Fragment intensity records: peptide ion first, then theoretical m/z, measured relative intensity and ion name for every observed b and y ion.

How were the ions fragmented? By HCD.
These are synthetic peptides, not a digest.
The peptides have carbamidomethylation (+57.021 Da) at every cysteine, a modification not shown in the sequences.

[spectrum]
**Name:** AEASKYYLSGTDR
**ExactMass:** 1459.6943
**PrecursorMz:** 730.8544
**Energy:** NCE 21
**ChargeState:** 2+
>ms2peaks
630.8146:100 = y11 2+
974.4578:75 = y8
811.3945:53 = y7
535.2471:33 = y5
595.2960:29 = y10 2+
650.3144:28 = b6
487.2511:24 = b5
648.3311:24 = y6
359.1561:21 = b4
175.1190:19 = y1
448.2150:15 = y4
551.7800:15 = y9 2+
926.4618:15 = b8
201.0870:14 = b2
813.3777:14 = b7
1102.5527:12 = y9
272.1241:8 = b3
1189.5848:8 = y10
695.3359:7 = y12 2+
1260.6219:7 = y11
1013.4938:6 = b9
391.1936:3 = y3

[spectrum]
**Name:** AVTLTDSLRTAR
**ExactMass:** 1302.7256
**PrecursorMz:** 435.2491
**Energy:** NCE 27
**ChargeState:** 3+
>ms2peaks
567.3173:100 = y10 2+
460.2514:17 = y8 2+
516.7935:14 = y9 2+
171.1128:8 = b2
352.2141:7 = y6 2+
272.1605:2 = b3
409.7276:2 = y7 2+
616.8515:2 = y11 2+
175.1190:1 = y1

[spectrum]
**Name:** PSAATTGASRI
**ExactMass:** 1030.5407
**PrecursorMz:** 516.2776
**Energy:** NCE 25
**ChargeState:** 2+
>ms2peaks
705.3890:100 = y7
847.4632:87 = y9
934.4952:80 = y10
604.3413:78 = y6
503.2936:67 = y5
185.0921:63 = b2
776.4261:61 = y8
327.1663:59 = b4
256.1292:53 = b3
450.7303:31 = b10 2+
428.2140:30 = b5
446.2722:16 = y4
529.2617:12 = b6
132.1019:8 = y1
375.2350:8 = y3
288.2030:3 = y2

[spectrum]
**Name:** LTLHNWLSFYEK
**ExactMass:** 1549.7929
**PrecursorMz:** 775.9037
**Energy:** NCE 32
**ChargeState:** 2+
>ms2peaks
147.1128:100 = y1
439.2187:42 = y3
276.1554:36 = y2
1086.5255:36 = y8
673.3192:35 = y5
765.4042:33 = b6
215.1390:31 = b2
465.2820:29 = b4
612.2958:29 = y9 2+
579.3250:25 = b5
586.2871:23 = y4
878.4883:16 = b7
719.3617:14 = y11 2+
1275.6521:14 = b10
786.4033:10 = y6
965.5203:9 = b8
1404.6947:9 = b11